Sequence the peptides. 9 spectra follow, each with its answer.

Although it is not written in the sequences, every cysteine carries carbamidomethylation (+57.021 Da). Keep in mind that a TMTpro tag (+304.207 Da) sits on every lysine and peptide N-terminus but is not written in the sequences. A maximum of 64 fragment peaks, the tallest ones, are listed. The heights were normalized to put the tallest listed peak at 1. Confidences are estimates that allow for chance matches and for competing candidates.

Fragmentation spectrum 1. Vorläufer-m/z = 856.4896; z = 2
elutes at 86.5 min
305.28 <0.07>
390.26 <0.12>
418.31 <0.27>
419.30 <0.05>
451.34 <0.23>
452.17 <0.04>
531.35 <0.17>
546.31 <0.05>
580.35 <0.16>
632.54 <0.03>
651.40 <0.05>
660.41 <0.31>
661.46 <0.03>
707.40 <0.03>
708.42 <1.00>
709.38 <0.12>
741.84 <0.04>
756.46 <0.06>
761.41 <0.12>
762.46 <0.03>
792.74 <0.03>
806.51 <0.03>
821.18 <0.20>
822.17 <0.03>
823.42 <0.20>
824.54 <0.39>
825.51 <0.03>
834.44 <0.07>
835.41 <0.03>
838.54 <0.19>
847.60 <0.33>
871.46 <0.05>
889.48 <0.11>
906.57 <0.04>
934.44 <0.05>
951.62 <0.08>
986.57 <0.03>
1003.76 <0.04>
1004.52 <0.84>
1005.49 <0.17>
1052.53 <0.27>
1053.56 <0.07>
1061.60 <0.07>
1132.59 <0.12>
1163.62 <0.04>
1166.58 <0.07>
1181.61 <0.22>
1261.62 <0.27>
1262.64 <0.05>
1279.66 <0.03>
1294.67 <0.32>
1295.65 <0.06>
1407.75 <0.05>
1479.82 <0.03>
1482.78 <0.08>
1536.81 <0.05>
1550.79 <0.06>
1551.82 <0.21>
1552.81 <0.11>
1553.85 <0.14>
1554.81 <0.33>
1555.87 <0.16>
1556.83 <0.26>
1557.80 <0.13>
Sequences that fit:
- LLETQDGAEK (almost certain, 99%)
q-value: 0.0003
From protein: Kinetochore protein Spc24 (SPC24, Q8NBT2)
Precursor neutral mass: 1710.965 Da
Order taken from the database: none
Assigned peaks:
a1: 390.26
b1: 418.31
b1 isotope: 419.30
y1: 451.34
y1 isotope: 452.17
b2: 531.35
y2: 580.35
a3: 632.54
y3: 651.40
b3: 660.41
b3 isotope: 661.46
y4: 708.42
y4 isotope: 709.38
b4: 761.41
b4 isotope: 762.46
y5-NH3: 806.51
y5: 823.42
prec-H2O++: 847.60
b5-H2O: 871.46
b5: 889.48
y6-NH3: 934.44
y6: 951.62
b6-H2O: 986.57
b6: 1004.52
b6 isotope: 1005.49
y7: 1052.53
y7 isotope: 1053.56
b7: 1061.60
b8: 1132.59
y8-H2O: 1163.62
y8: 1181.61
b9: 1261.62
b9 isotope: 1262.64
y9: 1294.67
y9 isotope: 1295.65

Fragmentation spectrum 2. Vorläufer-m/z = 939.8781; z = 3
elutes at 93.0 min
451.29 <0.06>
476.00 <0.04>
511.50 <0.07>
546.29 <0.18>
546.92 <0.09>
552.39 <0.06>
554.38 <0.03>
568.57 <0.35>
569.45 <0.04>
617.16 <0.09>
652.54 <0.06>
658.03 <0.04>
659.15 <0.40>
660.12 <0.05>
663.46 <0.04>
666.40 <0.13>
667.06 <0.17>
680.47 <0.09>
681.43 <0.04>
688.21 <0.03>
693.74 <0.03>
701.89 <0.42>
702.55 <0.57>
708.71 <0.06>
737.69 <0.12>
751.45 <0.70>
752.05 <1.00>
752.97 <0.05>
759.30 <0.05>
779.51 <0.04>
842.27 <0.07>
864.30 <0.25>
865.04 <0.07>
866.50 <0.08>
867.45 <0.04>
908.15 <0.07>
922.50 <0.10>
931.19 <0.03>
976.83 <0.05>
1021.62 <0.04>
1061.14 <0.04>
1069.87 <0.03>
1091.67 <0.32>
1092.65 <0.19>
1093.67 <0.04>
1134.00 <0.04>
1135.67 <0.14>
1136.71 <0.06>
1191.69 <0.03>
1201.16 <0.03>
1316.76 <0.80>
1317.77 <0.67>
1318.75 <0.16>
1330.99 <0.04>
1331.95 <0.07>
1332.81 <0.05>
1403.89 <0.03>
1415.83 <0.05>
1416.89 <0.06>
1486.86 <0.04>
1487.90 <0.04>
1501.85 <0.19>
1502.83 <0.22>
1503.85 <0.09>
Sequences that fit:
- ILQGPHANPVAVPQPGASVQTK (almost certain, 99%)
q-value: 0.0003
From protein: RPA-related protein RADX (RADX, Q6NSI4)
Precursor neutral mass: 2816.612 Da
Order taken from the database: I1-H6, P13-Q14, P15-A17
Assigned peaks:
y1: 451.29
b6++: 476.00
b7++: 511.50
y8++: 546.29
y2: 552.39
b8++: 568.57
b9++: 617.16
y10++: 659.15
b10++: 666.40
y3: 680.47
y3 isotope: 681.43
b11++: 701.89
b12++: 751.45
y4: 779.51
b14++: 864.30
y5: 866.50
y5 isotope: 867.45
a6: 922.50
b7: 1021.62
y8: 1091.67
y8 isotope: 1092.65
b8: 1135.67
b8 isotope: 1136.71
y21-H2O++: 1191.69
y10: 1316.76
y10 isotope: 1317.77
y11: 1415.83
y11 isotope: 1416.89
y12: 1486.86
y12 isotope: 1487.90
b12: 1501.85
b12 isotope: 1502.83

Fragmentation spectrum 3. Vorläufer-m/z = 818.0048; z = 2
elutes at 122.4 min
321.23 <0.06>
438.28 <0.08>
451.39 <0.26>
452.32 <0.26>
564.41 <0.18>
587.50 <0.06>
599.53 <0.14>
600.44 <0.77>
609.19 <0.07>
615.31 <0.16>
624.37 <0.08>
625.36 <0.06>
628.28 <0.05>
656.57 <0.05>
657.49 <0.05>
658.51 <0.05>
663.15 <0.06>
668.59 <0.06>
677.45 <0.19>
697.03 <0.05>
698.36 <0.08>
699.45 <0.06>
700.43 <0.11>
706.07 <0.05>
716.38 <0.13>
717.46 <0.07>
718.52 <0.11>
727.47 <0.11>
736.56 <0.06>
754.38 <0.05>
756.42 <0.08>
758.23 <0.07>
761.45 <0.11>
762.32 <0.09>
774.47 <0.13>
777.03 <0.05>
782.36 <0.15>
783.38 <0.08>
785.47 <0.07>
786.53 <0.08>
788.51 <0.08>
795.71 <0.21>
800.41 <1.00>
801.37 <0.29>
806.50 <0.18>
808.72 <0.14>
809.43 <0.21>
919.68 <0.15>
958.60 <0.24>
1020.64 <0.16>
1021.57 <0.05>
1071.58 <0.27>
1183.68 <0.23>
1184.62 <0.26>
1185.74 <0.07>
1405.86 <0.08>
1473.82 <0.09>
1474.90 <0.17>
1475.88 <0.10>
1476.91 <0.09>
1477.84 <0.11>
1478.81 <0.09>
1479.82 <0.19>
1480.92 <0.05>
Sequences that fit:
- FYTIEILK (almost certain, 99%)
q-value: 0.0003
From protein: Prolactin-inducible protein (PIP, P12273)
Precursor neutral mass: 1633.995 Da
Order taken from the database: none
Assigned peaks:
y1: 451.39
y2: 564.41
b2: 615.31
y3: 677.45
b3-H2O: 698.36
b3: 716.38
b3 isotope: 717.46
y4-H2O: 788.51
y4: 806.50
y5: 919.68
b5: 958.60
y6: 1020.64
y6 isotope: 1021.57
b6: 1071.58
y7: 1183.68
b7: 1184.62
b7 isotope: 1185.74

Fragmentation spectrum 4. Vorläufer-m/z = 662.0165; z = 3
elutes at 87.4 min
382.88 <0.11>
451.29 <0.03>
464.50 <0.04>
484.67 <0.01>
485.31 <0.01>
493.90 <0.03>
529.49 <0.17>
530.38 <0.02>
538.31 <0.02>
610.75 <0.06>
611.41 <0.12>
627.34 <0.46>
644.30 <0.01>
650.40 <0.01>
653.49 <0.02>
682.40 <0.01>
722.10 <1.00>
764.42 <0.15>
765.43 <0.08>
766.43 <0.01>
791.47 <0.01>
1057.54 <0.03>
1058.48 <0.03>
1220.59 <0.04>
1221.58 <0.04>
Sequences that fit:
- TFTCTAAYPESK (highly likely, 90%)
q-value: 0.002
From protein: Immunoglobulin heavy constant alpha 1 (IGHA1, P01876)
Precursor neutral mass: 1983.028 Da
Order taken from the database: T1-A6, P9-E10
Assigned peaks:
y4++: 382.88
y1: 451.29
y5++: 464.50
b6++: 493.90
b7++: 529.49
y2: 538.31
b8++: 610.75
y4: 764.42
y4 isotope: 765.43
b7: 1057.54
b7 isotope: 1058.48
b8: 1220.59

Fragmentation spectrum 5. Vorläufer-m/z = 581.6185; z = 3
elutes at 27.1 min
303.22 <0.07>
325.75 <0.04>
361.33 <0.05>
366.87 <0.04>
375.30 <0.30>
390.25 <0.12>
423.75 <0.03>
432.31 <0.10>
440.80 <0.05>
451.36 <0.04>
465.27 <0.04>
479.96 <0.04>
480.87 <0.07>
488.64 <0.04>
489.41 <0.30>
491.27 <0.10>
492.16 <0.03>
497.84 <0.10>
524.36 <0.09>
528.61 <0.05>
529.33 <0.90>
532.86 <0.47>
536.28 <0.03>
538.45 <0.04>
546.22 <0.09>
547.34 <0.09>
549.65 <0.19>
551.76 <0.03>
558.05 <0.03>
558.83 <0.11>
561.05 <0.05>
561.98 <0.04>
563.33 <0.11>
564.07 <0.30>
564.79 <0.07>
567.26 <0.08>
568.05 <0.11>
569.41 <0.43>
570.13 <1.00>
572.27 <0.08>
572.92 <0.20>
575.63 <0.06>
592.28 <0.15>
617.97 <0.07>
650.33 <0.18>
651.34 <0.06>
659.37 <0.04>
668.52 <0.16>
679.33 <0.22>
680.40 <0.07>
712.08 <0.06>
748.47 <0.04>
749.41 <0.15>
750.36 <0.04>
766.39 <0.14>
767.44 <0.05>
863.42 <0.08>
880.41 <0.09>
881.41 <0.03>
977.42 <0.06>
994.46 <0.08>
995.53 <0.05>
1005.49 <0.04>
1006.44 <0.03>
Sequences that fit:
- CANVNNSSTTSQR (almost certain, 99%)
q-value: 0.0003
From protein: DENN domain-containing protein 4C (DENND4C, Q5VZ89)
Precursor neutral mass: 1741.834 Da
Order taken from the database: Q12-R13
Assigned peaks:
y2: 303.22
y3: 390.25
y8++: 440.80
b1: 465.27
b6++: 489.41
y4: 491.27
y4 isotope: 492.16
y9++: 497.84
b7++: 532.86
b2: 536.28
y5: 592.28
b3: 650.33
b3 isotope: 651.34
b10-H2O++: 668.52
y6: 679.33
y6 isotope: 680.40
b4: 749.41
b4 isotope: 750.36
y7: 766.39
y7 isotope: 767.44
b5: 863.42
y8: 880.41
y8 isotope: 881.41
y9: 994.46
y9 isotope: 995.53

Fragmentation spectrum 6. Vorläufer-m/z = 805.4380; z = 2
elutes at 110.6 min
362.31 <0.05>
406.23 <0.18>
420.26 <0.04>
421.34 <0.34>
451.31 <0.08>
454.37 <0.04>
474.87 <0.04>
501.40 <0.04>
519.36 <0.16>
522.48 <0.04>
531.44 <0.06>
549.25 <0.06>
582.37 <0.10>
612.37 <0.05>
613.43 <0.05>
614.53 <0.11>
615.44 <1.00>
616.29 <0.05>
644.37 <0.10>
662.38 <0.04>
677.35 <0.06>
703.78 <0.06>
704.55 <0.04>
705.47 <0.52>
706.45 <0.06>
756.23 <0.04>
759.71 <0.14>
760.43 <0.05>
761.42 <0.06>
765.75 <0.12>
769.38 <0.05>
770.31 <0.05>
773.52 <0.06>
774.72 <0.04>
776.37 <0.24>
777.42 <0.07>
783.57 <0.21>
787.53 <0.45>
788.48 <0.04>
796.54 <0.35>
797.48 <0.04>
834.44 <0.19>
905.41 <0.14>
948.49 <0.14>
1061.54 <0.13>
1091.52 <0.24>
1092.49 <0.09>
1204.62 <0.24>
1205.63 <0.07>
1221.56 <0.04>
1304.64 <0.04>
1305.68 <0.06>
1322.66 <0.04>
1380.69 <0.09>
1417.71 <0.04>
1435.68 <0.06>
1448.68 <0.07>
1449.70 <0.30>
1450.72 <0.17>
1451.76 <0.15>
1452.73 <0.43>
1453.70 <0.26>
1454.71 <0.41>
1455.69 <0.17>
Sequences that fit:
- TLWENLCTIR (almost certain, 99%)
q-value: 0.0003
From protein: DNA-binding protein SATB2 (SATB2, Q9UPW6)
Precursor neutral mass: 1608.861 Da
Order taken from the database: none
Assigned peaks:
b1: 406.23
b2-H2O: 501.40
b2: 519.36
y4: 549.25
y5-H2O: 644.37
y5: 662.38
a3: 677.35
b3: 705.47
b3 isotope: 706.45
y6: 776.37
y6 isotope: 777.42
prec-H2O++: 796.54
b4: 834.44
y7: 905.41
b5: 948.49
b6: 1061.54
y8: 1091.52
y8 isotope: 1092.49
y9: 1204.62
y9 isotope: 1205.63
b7: 1221.56
b8-H2O: 1304.64
b8-NH3: 1305.68
b8: 1322.66
b9-H2O: 1417.71
b9: 1435.68

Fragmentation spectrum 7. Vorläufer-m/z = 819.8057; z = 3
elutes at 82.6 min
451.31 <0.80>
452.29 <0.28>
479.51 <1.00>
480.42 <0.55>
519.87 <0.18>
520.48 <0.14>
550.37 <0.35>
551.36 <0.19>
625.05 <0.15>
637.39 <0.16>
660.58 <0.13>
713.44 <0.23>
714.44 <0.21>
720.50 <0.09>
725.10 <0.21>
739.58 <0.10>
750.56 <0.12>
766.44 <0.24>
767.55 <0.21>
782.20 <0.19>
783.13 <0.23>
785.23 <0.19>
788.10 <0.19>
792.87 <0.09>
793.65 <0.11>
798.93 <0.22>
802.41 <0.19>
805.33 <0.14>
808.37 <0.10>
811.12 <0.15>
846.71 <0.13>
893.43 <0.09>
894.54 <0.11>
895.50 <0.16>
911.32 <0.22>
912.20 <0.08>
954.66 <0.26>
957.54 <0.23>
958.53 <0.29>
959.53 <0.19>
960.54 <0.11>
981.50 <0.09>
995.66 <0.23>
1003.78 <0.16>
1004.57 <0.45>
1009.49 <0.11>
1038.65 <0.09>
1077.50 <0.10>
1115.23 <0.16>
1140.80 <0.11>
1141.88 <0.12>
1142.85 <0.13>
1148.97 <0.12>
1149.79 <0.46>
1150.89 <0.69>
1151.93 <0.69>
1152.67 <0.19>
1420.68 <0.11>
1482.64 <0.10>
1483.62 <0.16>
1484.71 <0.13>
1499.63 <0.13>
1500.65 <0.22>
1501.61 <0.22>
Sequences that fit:
- SLTKPLAENEEGEK (almost certain, 99%)
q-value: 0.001
From protein: Protein FAM114A2 (FAM114A2, Q9NRY5)
Precursor neutral mass: 2456.395 Da
Order taken from the database: S1-K4, P5-L6, G12-E13
Assigned peaks:
y1: 451.31
y1 isotope: 452.29
b4++: 519.87
b6++: 625.05
y3: 637.39
b7++: 660.58
b8++: 725.10
y4: 766.44
b9++: 782.20
b10++: 846.71
y5: 895.50
b11++: 911.32
y6: 1009.49
b4: 1038.65

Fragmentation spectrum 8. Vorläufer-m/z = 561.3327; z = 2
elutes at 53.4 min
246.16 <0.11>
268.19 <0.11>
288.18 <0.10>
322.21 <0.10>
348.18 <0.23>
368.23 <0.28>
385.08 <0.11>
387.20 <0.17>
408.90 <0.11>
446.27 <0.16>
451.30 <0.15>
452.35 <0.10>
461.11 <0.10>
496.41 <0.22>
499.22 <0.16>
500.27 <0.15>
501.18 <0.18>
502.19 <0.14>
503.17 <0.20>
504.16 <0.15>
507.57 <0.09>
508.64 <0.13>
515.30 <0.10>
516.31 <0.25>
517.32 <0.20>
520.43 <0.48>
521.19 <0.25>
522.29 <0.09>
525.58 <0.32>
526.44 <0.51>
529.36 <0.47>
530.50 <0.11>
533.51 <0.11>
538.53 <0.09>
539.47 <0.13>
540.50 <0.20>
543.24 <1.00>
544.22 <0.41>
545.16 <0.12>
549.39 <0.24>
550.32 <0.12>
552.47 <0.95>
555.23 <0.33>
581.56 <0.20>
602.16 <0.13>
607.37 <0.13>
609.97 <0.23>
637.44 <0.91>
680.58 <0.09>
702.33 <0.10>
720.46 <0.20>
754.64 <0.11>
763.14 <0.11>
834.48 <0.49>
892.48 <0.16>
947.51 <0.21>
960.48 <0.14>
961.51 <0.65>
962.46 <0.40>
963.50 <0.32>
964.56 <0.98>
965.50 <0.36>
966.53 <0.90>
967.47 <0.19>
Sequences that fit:
- SQSLNIR (highly likely, 90%)
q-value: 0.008
From protein: Phosphatidylinositol 4-phosphate 3-kinase C2 domain-containing subunit alpha (PIK3C2A, O00443)
Precursor neutral mass: 1120.651 Da
Order taken from the database: S1-Q2
Assigned peaks:
y2: 288.18
b2-NH3: 503.17
y4: 515.30
b2: 520.43
prec-H2O++: 552.47
b3: 607.37
b4-H2O: 702.33
b4: 720.46
b5: 834.48
b6: 947.51

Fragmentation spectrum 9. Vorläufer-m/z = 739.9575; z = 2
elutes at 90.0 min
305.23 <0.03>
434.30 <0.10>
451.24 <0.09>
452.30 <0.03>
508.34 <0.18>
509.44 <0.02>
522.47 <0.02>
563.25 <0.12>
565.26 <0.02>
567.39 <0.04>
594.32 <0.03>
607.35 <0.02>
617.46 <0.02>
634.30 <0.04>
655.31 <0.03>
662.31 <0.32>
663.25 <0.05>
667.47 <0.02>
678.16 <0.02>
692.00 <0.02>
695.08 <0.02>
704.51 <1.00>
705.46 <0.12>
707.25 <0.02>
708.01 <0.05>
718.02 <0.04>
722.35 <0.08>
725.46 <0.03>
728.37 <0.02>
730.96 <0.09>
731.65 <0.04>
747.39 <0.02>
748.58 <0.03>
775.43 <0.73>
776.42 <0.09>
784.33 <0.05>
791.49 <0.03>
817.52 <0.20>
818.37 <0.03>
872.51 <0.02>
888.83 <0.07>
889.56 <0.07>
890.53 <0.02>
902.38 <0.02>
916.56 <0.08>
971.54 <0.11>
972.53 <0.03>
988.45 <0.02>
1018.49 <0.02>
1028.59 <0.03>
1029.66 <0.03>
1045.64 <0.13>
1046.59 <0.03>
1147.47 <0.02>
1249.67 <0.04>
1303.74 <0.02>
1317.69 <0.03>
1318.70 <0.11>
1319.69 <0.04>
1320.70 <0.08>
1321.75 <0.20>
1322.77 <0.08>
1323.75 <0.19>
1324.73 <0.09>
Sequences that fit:
- EEVLPVGK (almost certain, 99%)
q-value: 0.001
From protein: Proliferation marker protein Ki-67 (MKI67, P46013)
Precursor neutral mass: 1477.900 Da
Order taken from the database: none
Assigned peaks:
b1 or y1-NH3: 434.30
y1: 451.24
y1 isotope: 452.30
y2: 508.34
y2 isotope: 509.44
b2: 563.25
y3: 607.35
a3: 634.30
b3: 662.31
b3 isotope: 663.25
y4: 704.51
y4 isotope: 705.46
prec-H2O++: 730.96
a4: 747.39
b4: 775.43
b4 isotope: 776.42
y5: 817.52
y5 isotope: 818.37
b5: 872.51
y6: 916.56
b6: 971.54
b6 isotope: 972.53
y7: 1045.64
y7 isotope: 1046.59

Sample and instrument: Species of origin: Homo sapiens. Recorded for this sample: strain: HEK293; material: streptavidin pulldown of cell lysate; extract: biotinylated proteins (BASU proximity labelling, streptavidin enrichment); mixed conditions: ZIKV sfRNA-BoxB or control RNA motif, Zika virus or mock infection. Peptides were generated by digestion with trypsin. Instrument: Q Exactive HF, CID. Fragment m/z values are accurate only to about 0.5.